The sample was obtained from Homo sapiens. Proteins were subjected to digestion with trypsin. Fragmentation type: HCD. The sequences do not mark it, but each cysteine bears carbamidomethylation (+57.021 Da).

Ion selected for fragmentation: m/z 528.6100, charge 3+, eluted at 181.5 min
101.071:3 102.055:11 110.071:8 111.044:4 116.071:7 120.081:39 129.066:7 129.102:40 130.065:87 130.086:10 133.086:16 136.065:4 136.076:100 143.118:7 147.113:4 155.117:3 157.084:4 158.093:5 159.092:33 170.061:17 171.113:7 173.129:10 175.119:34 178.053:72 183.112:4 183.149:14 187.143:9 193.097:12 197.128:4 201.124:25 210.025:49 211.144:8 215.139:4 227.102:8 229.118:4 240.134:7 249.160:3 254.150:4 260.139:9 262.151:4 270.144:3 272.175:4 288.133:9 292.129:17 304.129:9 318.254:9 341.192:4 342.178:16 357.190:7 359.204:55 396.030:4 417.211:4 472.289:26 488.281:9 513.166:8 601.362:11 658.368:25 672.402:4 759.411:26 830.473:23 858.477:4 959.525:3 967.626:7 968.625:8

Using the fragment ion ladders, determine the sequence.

The uncharged mass of the precursor at m/z 528.6100 (3+) is 1582.808 Da.

In the y series, reading runs from the C-terminus and begins at water plus a proton (19.018):
y1 175.119: +156.101 = R
y2 262.151: +87.032 = S
y3 359.204: +97.053 = P
y4 472.289: +113.085 = L/I
y5 658.368: +186.079 = W
y6 759.411: +101.043 = T
y7 858.477: +99.066 = V
y8 959.525: +101.048 = T
Remainder from the last y ion to MH+: 624.29 = a stretch of undetermined residues

We read the b series from the N-terminus, starting from a proton (1.007):
b ion 129.066: +128.059 = possibly Q, or A + G (order not shown)
b ion 292.129: +163.063 = Y

b 292.129 plus y 959.525 differs from the neutral mass plus two protons by 333.17 = a stretch of undetermined residues

That gives [128.059 Da]Y[333.17 Da]TVTWLPSR; these steps do not settle the rest. Mass does not tell L from I, so L stands for either.

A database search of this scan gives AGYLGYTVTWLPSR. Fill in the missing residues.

Gap 128.059 -> AG (128.059)
Gap 333.17 -> LGY (333.169)
The peptide's calculated mass is 1582.814 Da.

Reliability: 99%
Ions assigned:
101.071,a2
129.066,b2
136.076,Y immonium
158.093,y1-NH3
159.092,W immonium
175.119,y1
262.151,y2
292.129,b3
341.192,y3-H2O
342.178,y3-NH3
359.204,y3
472.289,y4
658.368,y5
759.411,y6
858.477,y7
959.525,y8